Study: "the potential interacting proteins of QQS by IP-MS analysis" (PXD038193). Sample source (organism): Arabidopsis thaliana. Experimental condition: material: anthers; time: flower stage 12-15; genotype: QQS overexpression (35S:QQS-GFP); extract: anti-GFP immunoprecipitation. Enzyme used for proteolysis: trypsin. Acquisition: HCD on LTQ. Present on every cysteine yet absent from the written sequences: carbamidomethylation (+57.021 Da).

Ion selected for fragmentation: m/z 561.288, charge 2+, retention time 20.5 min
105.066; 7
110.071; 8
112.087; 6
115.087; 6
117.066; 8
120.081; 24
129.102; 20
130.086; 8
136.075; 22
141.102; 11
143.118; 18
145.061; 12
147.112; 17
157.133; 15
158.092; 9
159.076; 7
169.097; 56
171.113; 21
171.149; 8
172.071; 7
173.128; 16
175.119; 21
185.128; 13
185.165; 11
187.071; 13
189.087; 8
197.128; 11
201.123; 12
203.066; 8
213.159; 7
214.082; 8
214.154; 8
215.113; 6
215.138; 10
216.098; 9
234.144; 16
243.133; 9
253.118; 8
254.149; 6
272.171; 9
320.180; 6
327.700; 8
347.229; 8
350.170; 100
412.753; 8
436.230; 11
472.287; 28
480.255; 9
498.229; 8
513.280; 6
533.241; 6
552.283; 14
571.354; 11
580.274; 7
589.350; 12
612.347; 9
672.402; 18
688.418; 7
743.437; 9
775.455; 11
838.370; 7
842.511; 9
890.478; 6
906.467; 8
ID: GSSDSVELLSK
Confidence: 99%
Also possible: none
Modified residues: none
Formula: C46H80N12O20
Calculated monoisotopic mass: 1120.5612 Da
Bond coverage: 8 of 10
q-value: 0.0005
Order not shown by the fragments: G1-S2, E7-L8
Assignments: y1 147.112, y2 234.144, y3 347.229, y5 589.350, y6 688.418, y7 775.455, y8 890.478, b2 145.061, y1-H2O 129.102, y1-NH3 130.086, y9-H2O(2+) 480.255, b3-H2O 214.082, a2 117.066, prec-H2O(2+) 552.283